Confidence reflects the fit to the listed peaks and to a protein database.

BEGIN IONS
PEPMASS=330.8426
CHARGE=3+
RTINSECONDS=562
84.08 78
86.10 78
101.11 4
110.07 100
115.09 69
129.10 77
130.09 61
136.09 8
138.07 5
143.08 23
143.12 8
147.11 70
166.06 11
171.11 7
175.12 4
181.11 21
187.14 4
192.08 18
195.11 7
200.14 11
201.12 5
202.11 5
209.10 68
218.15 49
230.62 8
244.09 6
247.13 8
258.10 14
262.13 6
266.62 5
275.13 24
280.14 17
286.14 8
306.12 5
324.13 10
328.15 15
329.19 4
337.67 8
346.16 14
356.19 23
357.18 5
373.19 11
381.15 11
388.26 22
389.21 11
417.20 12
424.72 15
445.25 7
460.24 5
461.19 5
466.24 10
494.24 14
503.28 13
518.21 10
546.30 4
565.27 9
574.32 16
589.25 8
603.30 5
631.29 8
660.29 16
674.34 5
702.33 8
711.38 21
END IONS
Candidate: AAHHADGLAK (confidence 99%)
Mods: none | Theoretical neutral mass: 989.5043 Da | Matched intensity: 80% | Bonds covered: 9 of 9 | Observed mass: 989.506 Da | Residues whose order the peaks leave open: none
Explained peaks: 84.08 is Imm-K-17; 86.10 is Imm-L/I; 101.11 is Imm-K; 110.07 is Imm-H; 115.09 is a2; 129.10 is y1-18; 130.09 is y1-17; 143.08 is b2; 143.12 is internal GL-28; 147.11 is y1; 171.11 is internal GL; 200.14 is y2-18; 201.12 is y2-17; 209.10 is b4^2+; 218.15 is y2; 244.09 is internal ADG; 247.13 is internal HH-28; 262.13 is b3-18; 275.13 is internal HH; 280.14 is b3; 286.14 is internal DGL; 324.13 is internal HAD; 346.16 is internal AHH; 356.19 is y7^2+; 357.18 is internal ADGL; 381.15 is internal HADG; 388.26 is y4; 389.21 is a4; 417.20 is b4; 424.72 is y8^2+; 460.24 is y9^2+; 461.19 is internal HHAD; 503.28 is y5; 574.32 is y6; 660.29 is b7; 711.38 is y7

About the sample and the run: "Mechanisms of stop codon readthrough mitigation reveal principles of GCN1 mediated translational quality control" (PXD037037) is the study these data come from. The study covers Caenorhabditis elegans and Homo sapiens. Proteins were digested with trypsin. Acquired on Q Exactive HF with HCD.